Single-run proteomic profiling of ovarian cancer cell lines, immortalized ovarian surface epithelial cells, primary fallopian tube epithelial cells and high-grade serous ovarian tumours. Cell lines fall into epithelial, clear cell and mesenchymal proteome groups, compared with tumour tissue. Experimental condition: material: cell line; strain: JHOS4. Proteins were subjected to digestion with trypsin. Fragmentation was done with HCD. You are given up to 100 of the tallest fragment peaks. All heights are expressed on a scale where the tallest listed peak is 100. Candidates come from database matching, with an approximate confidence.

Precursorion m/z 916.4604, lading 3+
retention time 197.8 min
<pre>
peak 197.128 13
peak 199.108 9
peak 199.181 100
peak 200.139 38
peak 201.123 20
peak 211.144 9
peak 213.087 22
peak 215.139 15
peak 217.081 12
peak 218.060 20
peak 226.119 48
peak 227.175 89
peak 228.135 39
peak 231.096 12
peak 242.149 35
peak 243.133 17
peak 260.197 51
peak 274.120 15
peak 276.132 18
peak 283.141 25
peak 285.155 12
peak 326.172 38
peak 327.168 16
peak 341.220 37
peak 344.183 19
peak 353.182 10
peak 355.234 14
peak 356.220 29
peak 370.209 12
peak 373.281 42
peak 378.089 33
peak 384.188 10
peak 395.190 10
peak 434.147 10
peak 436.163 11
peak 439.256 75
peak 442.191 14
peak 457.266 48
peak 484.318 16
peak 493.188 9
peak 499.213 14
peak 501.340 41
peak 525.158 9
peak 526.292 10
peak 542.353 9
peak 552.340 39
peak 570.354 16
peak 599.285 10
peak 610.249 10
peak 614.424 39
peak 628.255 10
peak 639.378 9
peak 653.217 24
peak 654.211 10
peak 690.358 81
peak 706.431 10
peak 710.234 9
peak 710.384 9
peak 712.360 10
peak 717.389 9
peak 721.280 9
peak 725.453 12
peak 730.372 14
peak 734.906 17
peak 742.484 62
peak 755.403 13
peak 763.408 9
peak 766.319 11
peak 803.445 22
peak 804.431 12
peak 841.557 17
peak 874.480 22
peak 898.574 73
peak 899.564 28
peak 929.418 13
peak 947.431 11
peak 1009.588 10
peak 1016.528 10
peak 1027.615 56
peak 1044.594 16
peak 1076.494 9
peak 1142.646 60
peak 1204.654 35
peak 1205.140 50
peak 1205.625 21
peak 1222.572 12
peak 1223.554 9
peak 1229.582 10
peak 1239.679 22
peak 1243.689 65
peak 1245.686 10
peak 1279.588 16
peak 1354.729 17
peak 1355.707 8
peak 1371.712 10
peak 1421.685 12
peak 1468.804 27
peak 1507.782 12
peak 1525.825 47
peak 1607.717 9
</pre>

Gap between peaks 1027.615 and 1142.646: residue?
The observed gap, 115.031, agrees with the residue mass of aspartate (D), 115.027.

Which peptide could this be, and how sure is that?
IIETIC[Carbamidomethyl]GC[Carbamidomethyl]FQGPQTDEGVQLQIIK - 0.99

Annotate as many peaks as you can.
260.197 (y2); 373.281 (y3); 501.340 (y4); 614.424 (y5); 742.484 (y6); 841.557 (y7); 898.574 (y8); 1027.615 (y9); 1142.646 (y10); 1243.689 (y11); 1468.804 (y13); 734.906 (y13 2+); 1525.825 (y14); 763.408 (y14 2+); 227.175 (b2); 356.220 (b3); 457.266 (b4); 570.354 (b5); 947.431 (b8); 1222.572 (b10); 1279.588 (b11); 484.318 (y4-NH3); 725.453 (y6-NH3); 1354.729 (y12-NH3); 439.256 (b4-H2O); 552.340 (b5-H2O); 929.418 (b8-H2O); 1076.494 (b9-H2O); 199.181 (a2); 542.353 (a5); 197.128 (internal-TI-H2O); 200.139 (internal-VQ-CO); 213.087 (internal-ET-H2O); 215.139 (internal-TI); 217.081 (internal-TD); 218.060 (internal-C[Carbamidomethyl]G); 226.119 (internal-PQ); 228.135 (internal-VQ); 231.096 (internal-ET); 242.149 (internal-QL); 243.133 (internal-IE); 274.120 (internal-IC[Carbamidomethyl]); 276.132 (internal-FQ); 283.141 (internal-QGP); 285.155 (internal-GVQ); 326.172 (internal-IET-H2O); 327.168 (internal-PQT); 341.220 (internal-VQL); 344.183 (internal-IET); 355.234 (internal-LQI); 370.209 (internal-QLQ); 378.089 (internal-C[Carbamidomethyl]GC[Carbamidomethyl]); 384.188 (internal-GPQT); 436.163 (internal-C[Carbamidomethyl]FQ); 442.191 (internal-PQTD); 493.188 (internal-GC[Carbamidomethyl]FQ); 525.158 (internal-C[Carbamidomethyl]GC[Carbamidomethyl]F); 628.255 (internal-PQTDEG)

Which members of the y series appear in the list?
y2, y3, y4, y5, y6, y7, y8, y9, y10, y11, y13 and y14.

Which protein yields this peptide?
Brefeldin A-inhibited guanine nucleotide-exchange protein 1 (ARFGEF1, Q9Y6D6), residues 130 to 153.

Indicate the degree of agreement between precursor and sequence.
A theoretical m/z of 916.4629 puts the error at -2.8 ppm.

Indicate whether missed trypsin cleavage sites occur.
None present.